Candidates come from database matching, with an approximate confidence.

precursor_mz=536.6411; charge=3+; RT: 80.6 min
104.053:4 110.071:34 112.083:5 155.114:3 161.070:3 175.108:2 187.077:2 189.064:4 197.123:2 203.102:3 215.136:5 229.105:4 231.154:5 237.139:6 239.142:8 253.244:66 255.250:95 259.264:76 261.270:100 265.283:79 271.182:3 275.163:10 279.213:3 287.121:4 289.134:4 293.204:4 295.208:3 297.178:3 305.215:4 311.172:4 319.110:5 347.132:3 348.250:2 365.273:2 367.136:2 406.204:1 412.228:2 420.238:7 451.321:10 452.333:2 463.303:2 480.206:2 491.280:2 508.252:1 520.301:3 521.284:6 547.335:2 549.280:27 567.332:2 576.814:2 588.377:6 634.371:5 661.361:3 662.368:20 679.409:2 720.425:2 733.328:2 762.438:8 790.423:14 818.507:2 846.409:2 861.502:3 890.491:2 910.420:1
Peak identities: {"y1": 451.32, "y2": 588.38, "b1": 420.24, "b2": 549.28, "b3": 662.37, "b4": 790.42, "a2": 521.28, "a3": 634.37, "M immonium": 104.05, "H immonium": 110.07, "tag ion": 305.22}
Match: (tmtpro)-DELQVMHK(tmtpro) (high)
PTMs: a TMTpro tag on the N-terminus and a TMTpro tag on K8 | Formula: C58[13C]14H120N14[15N]4O20S | Error: +1.0 ppm | Share of listed intensity explained: 20% | Cleavages seen: 6 of 7 | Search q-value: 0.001 | Neutral mass: 1606.901 Da

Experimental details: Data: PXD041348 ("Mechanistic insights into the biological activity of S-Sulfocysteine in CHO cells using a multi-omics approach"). The material is from Cricetulus griseus. Recorded for this sample: run type: fraction series; strain: CHO-K1 GS; material: cells; extract: tryptic peptides, high pH reversed-phase fraction; fraction: fraction 2. Digested with trypsin. Acquisition was done on timsTOF Pro.